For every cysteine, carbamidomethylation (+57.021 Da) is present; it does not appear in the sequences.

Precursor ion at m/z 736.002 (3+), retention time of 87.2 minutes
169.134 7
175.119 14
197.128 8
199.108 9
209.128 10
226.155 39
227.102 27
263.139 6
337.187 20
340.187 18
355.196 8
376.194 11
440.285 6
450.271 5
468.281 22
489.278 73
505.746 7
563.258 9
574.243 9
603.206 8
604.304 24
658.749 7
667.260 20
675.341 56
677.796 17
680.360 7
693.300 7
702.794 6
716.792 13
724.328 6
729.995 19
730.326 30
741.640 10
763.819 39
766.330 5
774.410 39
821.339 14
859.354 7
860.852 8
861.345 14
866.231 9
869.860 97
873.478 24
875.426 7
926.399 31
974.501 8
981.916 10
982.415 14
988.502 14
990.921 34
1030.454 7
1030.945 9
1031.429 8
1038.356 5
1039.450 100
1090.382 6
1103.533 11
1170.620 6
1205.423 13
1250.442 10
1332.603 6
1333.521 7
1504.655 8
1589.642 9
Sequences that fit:
- KPELPDGDNDDDVVADISNR + a sodium ion in place of a proton (+21.982 Da) (site open) (90%)
Protein match: Scinderin (Scin, Q60604)
Protein positions: 227-246
Species: Mus musculus
What each peak is: y1 at 175.119, internal PE-CO at 199.108, b2-NH3 at 209.128, b2 at 226.155, internal PE at 227.102, b3-H2O at 337.187, internal PEL at 340.187, b3 at 355.196, y3 at 376.194, a4 at 440.285, b4-H2O at 450.271, b4 at 468.281, y4 at 489.278, y5 at 604.304, b12-NH3^2 at 658.749, b12^2 at 667.260, y6 at 675.341, y12^2 at 677.796, b6 at 680.360, y19^3 at 693.300, b13^2 at 716.792, parent-H2O^3 at 729.995, parent-NH3^3 at 730.326, y14^2 at 763.819, b14^2 at 766.330, y7 at 774.410, y15^2 at 821.339, b16^2 at 859.354, y16-H2O^2 at 860.852, y16-NH3^2 at 861.345, y16^2 at 869.860, y8 at 873.478, y17^2 at 926.399, y18-H2O^2 at 981.916, y18-NH3^2 at 982.415, y9 at 988.502, y18^2 at 990.921, y19-NH3^2 at 1030.945, y19^2 at 1039.450, y10 at 1103.533, b12 at 1333.521

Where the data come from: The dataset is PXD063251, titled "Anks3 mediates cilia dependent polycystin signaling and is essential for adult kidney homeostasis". The sample derives from Mus musculus. Sample conditions: strain: Pkd1 flox/flox; Pax8rtTA; TetOCre; material: primary kidney cell culture; extract: anti-Anks3 immunoprecipitate, 75 kDa gel band. Enzyme: trypsin. MS instrument: Q Exactive Plus.